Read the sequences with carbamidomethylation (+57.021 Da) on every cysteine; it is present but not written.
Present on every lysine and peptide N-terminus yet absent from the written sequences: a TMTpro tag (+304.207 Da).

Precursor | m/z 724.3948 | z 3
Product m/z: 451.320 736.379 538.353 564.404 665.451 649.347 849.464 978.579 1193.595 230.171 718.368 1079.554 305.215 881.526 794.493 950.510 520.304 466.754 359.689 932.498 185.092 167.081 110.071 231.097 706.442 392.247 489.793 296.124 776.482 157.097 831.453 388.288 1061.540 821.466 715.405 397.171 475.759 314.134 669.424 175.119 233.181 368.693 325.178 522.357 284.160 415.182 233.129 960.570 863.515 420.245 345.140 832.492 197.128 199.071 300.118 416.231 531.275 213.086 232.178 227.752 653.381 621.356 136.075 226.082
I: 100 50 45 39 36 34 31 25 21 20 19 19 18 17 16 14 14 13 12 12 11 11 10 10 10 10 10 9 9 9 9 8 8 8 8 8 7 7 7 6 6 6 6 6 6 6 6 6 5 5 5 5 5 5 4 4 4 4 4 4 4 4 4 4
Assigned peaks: 157.097 PS-CO internal | 167.081 PS-H2O internal | 185.092 PS internal | 213.086 TE-H2O internal | 231.097 TE internal | 296.124 PSE-H2O internal | 305.215 tag ion | 314.134 PSE internal | 345.140 QES internal | 392.247 b1 | 415.182 PSET internal | 451.320 y1 | 489.793 y6++ | 520.304 b2 | 564.404 y2 | 621.356 a3 | 649.347 b3 | 665.451 y3 | 718.368 b4-H2O | 736.379 b4 | 776.482 y4-H2O | 794.493 y4 | 821.466 a5 | 831.453 b5-H2O | 849.464 b5 | 863.515 y5-H2O | 881.526 y5 | 932.498 b6-H2O | 950.510 b6 | 960.570 y6-H2O | 978.579 y6 | 1061.540 b7-H2O | 1079.554 b7 | 1193.595 b8
Assignment: SQESLTENPSETLK
Chance of being right: 99%
Molecular formula: C80[13C]14H157N19[15N]4O34 | Monoisotopic mass: 2170.1614 Da | Precursor mass error: +0.5 ppm | Matched intensity: 71% | Bonds covered: 13 of 13 | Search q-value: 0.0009 | Protein match: Neurobeachin (NBEA, Q8NFP9) | Protein positions: 1714-1727 | Stretches of unproven order: none

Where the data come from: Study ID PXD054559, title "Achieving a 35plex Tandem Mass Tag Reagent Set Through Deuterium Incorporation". This one is from Homo sapiens. Conditions of this sample: material: cells. Proteolytic enzyme: trypsin. Frag. method: HCD.